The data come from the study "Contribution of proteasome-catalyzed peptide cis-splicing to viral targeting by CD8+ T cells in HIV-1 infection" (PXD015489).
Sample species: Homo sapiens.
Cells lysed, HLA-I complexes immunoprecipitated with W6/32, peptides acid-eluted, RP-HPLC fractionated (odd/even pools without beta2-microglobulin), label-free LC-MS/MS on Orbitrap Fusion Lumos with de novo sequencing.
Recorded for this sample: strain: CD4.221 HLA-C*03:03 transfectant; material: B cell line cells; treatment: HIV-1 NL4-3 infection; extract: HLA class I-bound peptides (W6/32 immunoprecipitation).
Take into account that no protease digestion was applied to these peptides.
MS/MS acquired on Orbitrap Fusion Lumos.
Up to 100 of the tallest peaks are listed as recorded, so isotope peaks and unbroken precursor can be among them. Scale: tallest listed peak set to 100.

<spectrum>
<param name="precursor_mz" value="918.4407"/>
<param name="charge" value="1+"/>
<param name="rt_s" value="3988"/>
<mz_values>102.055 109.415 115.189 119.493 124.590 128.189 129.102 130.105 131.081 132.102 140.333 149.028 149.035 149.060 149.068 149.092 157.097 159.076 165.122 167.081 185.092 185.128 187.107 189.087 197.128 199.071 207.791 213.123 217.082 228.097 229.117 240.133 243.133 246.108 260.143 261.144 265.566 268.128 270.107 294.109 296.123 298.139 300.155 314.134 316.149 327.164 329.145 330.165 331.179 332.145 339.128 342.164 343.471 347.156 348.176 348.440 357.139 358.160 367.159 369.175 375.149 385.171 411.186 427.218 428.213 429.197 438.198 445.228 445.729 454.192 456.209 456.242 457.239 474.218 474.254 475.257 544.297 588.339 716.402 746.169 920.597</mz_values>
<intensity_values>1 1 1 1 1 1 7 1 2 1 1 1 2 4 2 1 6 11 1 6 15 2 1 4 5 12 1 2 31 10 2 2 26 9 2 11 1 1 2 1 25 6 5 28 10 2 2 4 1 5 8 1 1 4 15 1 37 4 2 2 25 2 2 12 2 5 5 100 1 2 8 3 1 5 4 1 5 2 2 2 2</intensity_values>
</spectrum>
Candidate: SASEVPSEL (prob. 99%)
Elemental formula: C38H63N9O17; Calculated monoisotopic mass: 917.4342 Da; Explained intensity: 78%; Bonds covered: 7 of 8; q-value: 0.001; Source protein: Small integral membrane protein 26 (SMIM26, A0A096LP01); Protein positions: 46-54; Measured neutral mass: 917.433 Da; Order not fixed by the main ion series: S1-A2
Peak labels: 102.055 -> immonium E, 131.081 -> a2, 132.102 -> y1, 157.097 -> int. PS-CO, 159.076 -> b2, 167.081 -> int. PS-H2O, 185.092 -> int. PS, 189.087 -> int. SE-CO, 197.128 -> int. VP, 199.071 -> int. SE-H2O, 217.082 -> int. SE, 229.117 -> int. EV, 243.133 -> y2-H2O, 246.108 -> b3, 261.144 -> y2, 296.123 -> int. PSE-H2O, 298.139 -> int. SEV-H2O, 314.134 -> int. PSE, 316.149 -> int. SEV, 330.165 -> y3-H2O, 347.156 -> a4, 348.176 -> y3, 357.139 -> b4-H2O, 375.149 -> b4, 427.218 -> y4-H2O, 445.228 -> y4, 456.209 -> b5-H2O, 474.218 -> b5, 544.297 -> y5